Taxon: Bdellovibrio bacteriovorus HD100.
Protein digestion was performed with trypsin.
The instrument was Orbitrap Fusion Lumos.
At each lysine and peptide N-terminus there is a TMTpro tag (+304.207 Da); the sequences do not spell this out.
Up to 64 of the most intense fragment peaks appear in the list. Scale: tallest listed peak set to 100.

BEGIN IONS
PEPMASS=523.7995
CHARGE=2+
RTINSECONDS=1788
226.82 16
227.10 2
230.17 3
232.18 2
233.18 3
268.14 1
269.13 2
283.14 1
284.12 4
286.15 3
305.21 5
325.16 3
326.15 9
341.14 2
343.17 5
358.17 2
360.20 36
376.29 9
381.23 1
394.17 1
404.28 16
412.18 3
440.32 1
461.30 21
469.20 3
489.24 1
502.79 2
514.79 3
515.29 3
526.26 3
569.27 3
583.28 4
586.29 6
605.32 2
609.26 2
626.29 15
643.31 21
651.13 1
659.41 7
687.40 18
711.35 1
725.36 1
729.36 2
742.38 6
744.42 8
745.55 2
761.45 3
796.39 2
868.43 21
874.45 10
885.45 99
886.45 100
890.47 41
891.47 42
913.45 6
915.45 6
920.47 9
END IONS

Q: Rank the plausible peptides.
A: VGPEGQR
P(correct): 0.99

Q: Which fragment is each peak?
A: 284.12 GPE internal, 286.15 y(2)-NH3, 305.21 tag ion, 341.14 GPEG internal, 343.17 y(3)-NH3, 360.20 y(3), 376.29 a(1), 404.28 b(1), 412.18 PEGQ internal, 461.30 b(2), 489.24 y(4), 514.79 parent-H2O++, 515.29 parent-NH3++, 569.27 y(5)-NH3, 586.29 y(5), 626.29 y(6)-NH3, 643.31 y(6), 659.41 a(4), 687.40 b(4), 744.42 b(5)

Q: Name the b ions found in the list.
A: b1, b2, b4 and b5.

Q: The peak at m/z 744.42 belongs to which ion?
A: m/z 744.42 is b(5): the first 5 residues (VGPEG), charge 1+.

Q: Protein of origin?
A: Uncharacterized RNA methyltransferase Bd2056 (Bd2056, Q6MLF5), residues 129 to 135 (shared; other genes: 1).

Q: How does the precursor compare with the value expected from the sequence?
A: Calculation gives m/z 523.7993, hence an error of +0.3 ppm.